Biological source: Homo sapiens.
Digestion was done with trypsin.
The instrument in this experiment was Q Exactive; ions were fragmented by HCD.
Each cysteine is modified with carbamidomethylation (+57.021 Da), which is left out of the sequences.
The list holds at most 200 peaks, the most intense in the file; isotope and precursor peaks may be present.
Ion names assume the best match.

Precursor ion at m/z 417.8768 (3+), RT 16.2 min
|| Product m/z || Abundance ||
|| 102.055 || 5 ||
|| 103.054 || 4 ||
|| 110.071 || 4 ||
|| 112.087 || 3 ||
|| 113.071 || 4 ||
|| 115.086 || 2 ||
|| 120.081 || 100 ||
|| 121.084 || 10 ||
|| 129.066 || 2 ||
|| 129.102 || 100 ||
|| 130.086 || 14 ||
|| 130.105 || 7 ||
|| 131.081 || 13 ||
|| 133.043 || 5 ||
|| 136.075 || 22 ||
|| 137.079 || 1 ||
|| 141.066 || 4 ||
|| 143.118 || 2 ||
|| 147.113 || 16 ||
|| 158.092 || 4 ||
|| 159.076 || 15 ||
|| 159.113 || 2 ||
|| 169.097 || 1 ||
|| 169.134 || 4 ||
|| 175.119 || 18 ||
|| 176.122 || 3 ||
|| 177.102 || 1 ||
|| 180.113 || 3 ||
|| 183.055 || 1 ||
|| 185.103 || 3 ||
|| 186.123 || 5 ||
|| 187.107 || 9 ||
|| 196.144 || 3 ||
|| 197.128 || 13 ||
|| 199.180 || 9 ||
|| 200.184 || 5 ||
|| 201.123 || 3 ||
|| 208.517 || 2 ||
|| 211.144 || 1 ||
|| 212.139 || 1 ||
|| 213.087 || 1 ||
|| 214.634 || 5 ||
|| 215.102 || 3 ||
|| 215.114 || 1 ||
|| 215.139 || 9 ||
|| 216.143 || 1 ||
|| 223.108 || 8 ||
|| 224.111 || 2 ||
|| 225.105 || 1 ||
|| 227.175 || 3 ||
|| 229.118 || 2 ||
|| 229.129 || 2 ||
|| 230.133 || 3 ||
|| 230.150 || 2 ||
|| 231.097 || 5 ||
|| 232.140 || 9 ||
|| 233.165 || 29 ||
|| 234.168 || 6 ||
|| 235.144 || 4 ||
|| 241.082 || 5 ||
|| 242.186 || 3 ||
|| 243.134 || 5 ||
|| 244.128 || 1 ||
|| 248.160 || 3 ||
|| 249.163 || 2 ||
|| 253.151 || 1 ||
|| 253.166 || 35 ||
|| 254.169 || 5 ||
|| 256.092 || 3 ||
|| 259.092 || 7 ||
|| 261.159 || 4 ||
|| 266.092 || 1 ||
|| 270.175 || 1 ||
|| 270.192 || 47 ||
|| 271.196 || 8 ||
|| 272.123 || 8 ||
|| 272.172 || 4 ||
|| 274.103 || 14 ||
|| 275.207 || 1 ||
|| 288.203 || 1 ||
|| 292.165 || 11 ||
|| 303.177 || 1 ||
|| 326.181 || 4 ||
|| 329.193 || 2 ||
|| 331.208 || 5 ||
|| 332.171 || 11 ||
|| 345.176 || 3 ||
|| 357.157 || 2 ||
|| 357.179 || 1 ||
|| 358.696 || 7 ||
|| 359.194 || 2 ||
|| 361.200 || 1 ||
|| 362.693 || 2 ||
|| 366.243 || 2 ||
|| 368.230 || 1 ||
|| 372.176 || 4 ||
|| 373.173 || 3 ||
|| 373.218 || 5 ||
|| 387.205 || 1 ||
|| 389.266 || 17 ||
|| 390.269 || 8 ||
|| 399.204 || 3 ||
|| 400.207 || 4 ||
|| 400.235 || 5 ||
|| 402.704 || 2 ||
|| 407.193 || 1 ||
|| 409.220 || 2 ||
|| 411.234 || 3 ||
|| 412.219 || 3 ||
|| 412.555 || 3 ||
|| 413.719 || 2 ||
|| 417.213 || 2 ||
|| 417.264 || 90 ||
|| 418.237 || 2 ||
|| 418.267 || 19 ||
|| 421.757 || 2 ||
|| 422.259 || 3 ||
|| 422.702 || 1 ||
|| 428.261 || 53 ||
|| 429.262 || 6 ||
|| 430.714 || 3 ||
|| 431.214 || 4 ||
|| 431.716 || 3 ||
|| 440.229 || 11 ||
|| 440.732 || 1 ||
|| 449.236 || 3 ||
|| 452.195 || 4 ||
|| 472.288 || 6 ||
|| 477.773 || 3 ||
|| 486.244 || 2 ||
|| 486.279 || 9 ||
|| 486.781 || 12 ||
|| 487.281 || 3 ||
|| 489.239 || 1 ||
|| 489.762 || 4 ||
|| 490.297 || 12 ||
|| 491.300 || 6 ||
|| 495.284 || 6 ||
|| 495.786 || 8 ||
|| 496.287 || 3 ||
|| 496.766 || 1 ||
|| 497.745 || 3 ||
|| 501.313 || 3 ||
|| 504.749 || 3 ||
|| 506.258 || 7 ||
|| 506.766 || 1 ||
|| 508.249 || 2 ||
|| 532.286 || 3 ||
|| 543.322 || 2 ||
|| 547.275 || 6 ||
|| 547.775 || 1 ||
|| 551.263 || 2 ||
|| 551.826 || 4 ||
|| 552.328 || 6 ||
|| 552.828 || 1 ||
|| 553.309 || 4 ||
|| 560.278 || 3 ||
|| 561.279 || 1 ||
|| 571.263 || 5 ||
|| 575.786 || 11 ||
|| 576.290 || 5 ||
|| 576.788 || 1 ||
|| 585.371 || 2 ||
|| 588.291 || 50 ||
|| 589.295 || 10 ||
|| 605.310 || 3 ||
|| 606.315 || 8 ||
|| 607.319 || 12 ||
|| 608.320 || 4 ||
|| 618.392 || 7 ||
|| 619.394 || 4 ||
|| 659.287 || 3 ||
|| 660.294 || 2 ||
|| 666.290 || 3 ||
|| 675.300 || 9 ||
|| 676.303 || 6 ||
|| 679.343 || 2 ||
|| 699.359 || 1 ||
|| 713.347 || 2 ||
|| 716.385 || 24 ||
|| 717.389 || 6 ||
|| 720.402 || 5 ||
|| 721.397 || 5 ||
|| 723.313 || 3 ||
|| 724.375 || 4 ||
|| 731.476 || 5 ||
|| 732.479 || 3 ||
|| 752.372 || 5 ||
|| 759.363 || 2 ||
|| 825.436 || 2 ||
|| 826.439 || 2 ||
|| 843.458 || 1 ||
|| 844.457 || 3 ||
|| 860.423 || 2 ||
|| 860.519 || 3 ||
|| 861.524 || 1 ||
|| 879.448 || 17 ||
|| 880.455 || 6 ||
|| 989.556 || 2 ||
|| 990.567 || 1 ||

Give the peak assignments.
175.12 y1+ +R, 232.14 y2+ +G, 331.21 y3+ +V, 428.26 y4+ +P, 214.63 y4++, 588.29 y5+ +C, 716.39 y6+ +K, 358.70 y6++, 879.45 y7+ +Y, 440.23 y7++, 489.76 y8++ +V, 547.28 y9++ +D, 575.79 y10++ +G, 159.08 b2+ +TG, 274.10 b3+ +D, 373.17 b4+ +V, 158.09 y1-NH3+, 215.11 y2-NH3+, 411.23 y4-NH3+, 571.26 y5-NH3+, 699.36 y6-NH3+, 141.07 b2-H2O+, 256.09 b3-H2O+, 131.08 a2+, 345.18 a4+, 272.12 internal GDV, 357.16 internal CPV, 452.20 internal YKC, 506.26 internal DVYK, 551.26 internal VYKC, 112.09 immonium R-NH3, 133.04 immonium C(cam), 136.08 immonium Y, 137.08 immonium Y M+1, 176.12 y1+ M+1, 359.19 y6++ M+1, 429.26 y4+ M+1, 440.73 y7++ M+1, 547.78 y9++ M+1, 576.29 y10++ M+1, 576.79 y10++ M+2, 589.30 y5+ M+1, 717.39 y6+ M+1, 880.46 y7+ M+1

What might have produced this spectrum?
TGDVYKCPVGR - 99%

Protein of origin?
Integrin alpha-1 (ITGA1, P56199), residues 76 to 86.

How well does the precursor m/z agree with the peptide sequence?
That is an error of +0.6 ppm, since the calculated m/z is 417.8765.

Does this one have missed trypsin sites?
1 found, after K6.